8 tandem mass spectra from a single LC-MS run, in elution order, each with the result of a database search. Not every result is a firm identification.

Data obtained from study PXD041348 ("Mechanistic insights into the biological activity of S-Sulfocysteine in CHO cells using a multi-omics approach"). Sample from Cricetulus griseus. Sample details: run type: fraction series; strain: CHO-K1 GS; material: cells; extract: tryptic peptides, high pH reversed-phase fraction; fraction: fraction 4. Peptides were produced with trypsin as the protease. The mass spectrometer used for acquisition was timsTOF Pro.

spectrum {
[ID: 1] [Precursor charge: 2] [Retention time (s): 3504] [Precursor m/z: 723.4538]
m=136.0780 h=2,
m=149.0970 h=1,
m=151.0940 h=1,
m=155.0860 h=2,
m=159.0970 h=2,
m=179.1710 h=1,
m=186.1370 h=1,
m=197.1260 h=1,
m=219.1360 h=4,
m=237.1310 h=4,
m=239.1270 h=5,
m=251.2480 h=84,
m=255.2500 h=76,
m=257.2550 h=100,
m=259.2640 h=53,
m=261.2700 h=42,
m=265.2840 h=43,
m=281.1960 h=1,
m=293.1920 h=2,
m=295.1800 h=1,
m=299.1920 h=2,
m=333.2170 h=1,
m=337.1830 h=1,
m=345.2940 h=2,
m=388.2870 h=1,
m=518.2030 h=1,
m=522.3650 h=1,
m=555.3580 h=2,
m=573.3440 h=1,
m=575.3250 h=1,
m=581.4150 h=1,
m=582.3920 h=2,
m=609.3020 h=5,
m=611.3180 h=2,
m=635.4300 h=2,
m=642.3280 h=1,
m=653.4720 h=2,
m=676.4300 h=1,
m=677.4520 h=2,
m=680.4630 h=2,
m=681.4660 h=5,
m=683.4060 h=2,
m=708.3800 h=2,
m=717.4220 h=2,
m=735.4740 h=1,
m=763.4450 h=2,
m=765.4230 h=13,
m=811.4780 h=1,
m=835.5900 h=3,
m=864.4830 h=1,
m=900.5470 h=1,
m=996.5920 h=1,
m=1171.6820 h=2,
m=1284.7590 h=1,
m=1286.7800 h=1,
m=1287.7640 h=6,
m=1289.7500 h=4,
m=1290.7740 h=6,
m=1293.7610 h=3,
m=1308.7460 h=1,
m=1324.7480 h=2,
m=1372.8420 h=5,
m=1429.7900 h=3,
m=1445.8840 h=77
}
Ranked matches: no peptide assigned

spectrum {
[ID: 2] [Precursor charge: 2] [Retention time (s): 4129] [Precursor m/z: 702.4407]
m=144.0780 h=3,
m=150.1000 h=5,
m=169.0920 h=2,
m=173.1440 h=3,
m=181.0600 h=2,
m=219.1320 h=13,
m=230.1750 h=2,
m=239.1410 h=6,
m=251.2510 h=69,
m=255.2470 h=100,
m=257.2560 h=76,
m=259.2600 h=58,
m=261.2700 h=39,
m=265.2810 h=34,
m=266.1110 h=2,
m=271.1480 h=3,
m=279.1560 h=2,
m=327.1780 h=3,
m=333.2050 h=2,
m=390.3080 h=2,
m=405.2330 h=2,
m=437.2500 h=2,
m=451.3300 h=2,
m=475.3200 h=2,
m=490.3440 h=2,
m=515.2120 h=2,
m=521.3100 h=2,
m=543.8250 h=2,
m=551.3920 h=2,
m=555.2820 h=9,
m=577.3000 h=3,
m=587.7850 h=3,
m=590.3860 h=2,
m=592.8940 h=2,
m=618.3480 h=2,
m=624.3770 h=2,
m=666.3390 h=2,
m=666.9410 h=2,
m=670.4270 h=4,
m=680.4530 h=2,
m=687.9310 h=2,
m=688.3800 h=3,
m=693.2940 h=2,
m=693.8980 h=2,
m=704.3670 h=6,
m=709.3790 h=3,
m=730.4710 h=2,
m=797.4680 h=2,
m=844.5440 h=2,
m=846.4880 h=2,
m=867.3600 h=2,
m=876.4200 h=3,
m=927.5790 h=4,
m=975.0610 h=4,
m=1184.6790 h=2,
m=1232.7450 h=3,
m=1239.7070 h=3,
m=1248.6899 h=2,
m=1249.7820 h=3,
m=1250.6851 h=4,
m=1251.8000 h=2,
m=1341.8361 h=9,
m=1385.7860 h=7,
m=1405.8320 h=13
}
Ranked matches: no confident match

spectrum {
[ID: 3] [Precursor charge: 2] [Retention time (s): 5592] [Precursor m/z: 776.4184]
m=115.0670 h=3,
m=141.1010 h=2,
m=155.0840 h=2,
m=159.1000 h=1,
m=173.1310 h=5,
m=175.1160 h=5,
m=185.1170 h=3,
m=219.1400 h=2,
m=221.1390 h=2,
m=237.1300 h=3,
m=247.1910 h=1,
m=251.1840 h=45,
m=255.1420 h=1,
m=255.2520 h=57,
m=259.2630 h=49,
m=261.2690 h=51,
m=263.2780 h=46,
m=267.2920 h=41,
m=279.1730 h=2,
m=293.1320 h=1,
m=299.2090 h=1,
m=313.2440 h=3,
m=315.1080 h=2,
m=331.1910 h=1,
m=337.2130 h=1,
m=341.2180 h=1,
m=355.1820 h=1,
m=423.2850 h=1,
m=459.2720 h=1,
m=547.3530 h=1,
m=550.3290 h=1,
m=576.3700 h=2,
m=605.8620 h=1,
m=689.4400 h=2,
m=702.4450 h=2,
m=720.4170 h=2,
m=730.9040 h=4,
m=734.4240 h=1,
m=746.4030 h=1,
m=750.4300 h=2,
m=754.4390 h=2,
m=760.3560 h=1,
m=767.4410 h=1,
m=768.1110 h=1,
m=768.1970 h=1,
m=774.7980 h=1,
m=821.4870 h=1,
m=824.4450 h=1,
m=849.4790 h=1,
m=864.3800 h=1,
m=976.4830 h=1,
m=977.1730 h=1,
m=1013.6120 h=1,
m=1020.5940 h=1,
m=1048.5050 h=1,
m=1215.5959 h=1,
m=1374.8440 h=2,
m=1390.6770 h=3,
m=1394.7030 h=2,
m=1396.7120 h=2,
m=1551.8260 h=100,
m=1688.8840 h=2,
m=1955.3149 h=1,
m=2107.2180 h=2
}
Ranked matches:
* (+304.21)-SIALC(+57.02)VATC(+57.02)PR | 0.30
* other | 0.70
Peak labels:
* 175.1160 = y(1)
* 255.1420 = y(2)-NH3
* 576.3700 = b(3)
* 689.4400 = b(4)
* 821.4870 = a(5)
* 849.4790 = b(5)
* 976.4830 = y(8)
* 1551.8260 = p

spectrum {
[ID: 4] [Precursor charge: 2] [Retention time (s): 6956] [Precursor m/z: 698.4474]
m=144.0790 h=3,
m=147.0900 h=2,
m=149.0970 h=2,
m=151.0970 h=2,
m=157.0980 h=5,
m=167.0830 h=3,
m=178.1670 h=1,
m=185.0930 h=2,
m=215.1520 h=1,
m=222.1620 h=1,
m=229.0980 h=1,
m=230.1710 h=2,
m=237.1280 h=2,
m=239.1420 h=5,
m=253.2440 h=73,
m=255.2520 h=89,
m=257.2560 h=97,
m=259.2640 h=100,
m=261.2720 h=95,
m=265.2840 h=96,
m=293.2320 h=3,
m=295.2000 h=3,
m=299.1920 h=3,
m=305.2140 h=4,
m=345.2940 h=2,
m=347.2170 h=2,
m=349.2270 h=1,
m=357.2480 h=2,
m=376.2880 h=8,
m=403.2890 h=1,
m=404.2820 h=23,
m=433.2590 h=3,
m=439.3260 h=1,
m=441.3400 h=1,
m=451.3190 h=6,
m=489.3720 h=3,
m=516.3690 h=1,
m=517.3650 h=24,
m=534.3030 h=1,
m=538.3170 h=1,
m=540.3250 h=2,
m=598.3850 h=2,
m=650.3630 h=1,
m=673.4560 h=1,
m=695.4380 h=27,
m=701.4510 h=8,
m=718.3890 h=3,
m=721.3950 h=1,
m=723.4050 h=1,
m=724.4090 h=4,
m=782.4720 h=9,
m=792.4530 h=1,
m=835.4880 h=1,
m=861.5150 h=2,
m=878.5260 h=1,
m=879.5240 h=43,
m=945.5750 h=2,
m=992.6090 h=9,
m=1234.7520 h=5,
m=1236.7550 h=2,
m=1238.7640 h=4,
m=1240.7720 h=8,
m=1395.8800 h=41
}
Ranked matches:
* (+304.21)-VIPSPFK(+304.21) | 0.90
Error: +1.4 ppm; Cleavages seen: 6 of 6
Peak labels:
* 305.2140 = whole tag
* 376.2880 = a(1)
* 404.2820 = b(1)
* 451.3190 = y(1)
* 489.3720 = a(2)
* 517.3650 = b(2)
* 598.3850 = y(2)
* 673.4560 = a(4)
* 695.4380 = y(3)
* 701.4510 = b(4)
* 782.4720 = y(4)
* 861.5150 = y(5)-H2O
* 879.5240 = y(5)
* 945.5750 = b(6)
* 992.6090 = y(6)
* 1395.8800 = p

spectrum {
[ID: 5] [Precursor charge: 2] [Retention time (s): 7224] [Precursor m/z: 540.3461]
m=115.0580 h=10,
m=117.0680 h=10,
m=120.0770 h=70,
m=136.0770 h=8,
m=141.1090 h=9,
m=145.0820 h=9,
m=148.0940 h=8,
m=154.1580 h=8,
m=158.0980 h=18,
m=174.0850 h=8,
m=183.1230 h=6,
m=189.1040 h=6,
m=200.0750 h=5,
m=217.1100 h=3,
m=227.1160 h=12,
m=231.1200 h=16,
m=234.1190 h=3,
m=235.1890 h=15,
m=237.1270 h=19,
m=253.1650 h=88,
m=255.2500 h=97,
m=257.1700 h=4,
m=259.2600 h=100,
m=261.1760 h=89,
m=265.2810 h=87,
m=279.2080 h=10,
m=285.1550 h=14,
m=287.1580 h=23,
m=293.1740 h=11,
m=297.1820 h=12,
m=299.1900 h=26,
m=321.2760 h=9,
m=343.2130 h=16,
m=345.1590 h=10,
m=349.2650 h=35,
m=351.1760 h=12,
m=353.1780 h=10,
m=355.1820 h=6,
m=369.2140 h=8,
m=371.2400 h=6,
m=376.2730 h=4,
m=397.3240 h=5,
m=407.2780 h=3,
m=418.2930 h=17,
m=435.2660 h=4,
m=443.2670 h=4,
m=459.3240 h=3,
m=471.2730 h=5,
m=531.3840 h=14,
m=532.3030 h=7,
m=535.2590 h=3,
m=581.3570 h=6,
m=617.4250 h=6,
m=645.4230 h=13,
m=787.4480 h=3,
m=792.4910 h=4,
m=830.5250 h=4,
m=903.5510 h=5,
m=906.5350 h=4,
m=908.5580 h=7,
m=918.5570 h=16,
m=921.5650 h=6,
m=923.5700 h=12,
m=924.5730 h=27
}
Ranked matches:
* (+304.21)-LLGGFLR | 0.35
* other | 0.65
Peak labels:
* 418.2930 = b(1)
* 435.2660 = y(3)
* 531.3840 = b(2)
* 617.4250 = a(4)
* 645.4230 = b(4)
* 792.4910 = b(5)

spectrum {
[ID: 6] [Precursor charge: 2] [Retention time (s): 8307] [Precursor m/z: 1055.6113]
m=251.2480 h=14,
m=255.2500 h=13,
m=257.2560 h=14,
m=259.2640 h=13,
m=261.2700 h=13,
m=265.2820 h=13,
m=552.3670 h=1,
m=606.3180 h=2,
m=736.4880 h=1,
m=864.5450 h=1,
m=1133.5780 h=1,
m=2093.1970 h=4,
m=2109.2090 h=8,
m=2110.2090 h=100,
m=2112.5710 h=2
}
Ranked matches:
* (+304.21)-WDLSAQQIQALTK(+304.21) | 0.90
Error: +0.1 ppm; Cleavages seen: 5 of 12
Peak labels:
* 552.3670 = y(2)
* 606.3180 = b(2)
* 736.4880 = y(4)
* 864.5450 = y(5)
* 1133.5780 = b(7)
* 2110.2090 = p

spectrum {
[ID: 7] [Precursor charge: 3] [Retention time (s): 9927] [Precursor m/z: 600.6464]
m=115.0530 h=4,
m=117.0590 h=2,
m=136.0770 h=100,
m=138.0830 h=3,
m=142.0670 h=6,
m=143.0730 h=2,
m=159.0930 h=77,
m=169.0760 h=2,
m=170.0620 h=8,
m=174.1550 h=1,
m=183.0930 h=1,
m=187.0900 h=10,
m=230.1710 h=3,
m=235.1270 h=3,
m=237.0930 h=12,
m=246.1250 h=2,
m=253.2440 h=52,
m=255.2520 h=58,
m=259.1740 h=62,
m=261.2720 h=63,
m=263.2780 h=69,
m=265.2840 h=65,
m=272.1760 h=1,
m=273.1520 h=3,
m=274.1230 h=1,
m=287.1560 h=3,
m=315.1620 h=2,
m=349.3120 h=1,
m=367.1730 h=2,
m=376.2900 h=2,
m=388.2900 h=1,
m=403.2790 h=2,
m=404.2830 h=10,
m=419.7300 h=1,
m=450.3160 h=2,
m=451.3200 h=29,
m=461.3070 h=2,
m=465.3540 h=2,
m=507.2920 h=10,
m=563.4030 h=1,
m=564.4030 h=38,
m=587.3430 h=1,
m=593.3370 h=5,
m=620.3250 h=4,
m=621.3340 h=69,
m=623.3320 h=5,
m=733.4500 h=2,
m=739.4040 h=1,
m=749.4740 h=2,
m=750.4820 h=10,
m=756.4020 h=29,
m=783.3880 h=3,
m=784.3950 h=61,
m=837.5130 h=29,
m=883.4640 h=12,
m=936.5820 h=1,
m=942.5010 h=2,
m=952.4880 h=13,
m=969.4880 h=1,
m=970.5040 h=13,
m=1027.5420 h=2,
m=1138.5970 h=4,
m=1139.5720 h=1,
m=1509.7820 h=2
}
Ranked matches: unassigned

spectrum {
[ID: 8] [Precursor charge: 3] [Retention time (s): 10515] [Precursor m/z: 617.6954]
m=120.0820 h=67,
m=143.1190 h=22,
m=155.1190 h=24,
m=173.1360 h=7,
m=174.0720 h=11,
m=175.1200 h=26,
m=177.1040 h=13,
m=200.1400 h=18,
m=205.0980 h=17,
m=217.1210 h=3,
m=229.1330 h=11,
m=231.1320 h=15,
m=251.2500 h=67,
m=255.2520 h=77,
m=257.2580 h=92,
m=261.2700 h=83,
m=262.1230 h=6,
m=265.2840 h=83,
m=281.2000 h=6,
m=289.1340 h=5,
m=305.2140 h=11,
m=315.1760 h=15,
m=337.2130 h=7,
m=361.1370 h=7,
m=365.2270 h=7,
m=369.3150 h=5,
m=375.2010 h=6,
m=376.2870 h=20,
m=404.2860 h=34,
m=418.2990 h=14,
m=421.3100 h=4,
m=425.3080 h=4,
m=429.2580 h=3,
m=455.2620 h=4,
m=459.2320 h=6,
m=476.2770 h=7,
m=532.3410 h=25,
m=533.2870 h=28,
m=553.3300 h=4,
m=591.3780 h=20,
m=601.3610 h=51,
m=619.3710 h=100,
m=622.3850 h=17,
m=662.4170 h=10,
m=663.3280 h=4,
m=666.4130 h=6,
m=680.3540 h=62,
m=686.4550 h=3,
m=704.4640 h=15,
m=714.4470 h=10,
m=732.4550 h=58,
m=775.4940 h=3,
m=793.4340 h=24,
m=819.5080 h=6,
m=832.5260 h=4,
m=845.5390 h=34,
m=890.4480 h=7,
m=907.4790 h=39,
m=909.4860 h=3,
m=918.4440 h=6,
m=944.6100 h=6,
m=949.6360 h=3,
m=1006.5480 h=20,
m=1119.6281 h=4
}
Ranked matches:
* (+304.21)-VQSILVNIFGGIMR | 0.99
Error: -7.0 ppm; Cleavages seen: 10 of 13
Peak labels:
* 120.0820 = imm F
* 175.1200 = y(1)
* 205.0980 = internal FG
* 289.1340 = y(2)-NH3
* 305.2140 = whole tag
* 375.2010 = internal NIF
* 376.2870 = a(1)
* 404.2860 = b(1)
* 459.2320 = y(4)-NH3
* 532.3410 = b(2)
* 533.2870 = y(5)
* 591.3780 = a(3)
* 601.3610 = b(3)-H2O
* 619.3710 = b(3)
* 663.3280 = y(6)-NH3
* 680.3540 = y(6)
* 704.4640 = a(4)
* 714.4470 = b(4)-H2O
* 732.4550 = b(4)
* 793.4340 = y(7)
* 845.5390 = b(5)
* 890.4480 = y(8)-NH3
* 907.4790 = y(8)
* 944.6100 = b(6)
* 1006.5480 = y(9)
* 1119.6281 = y(10)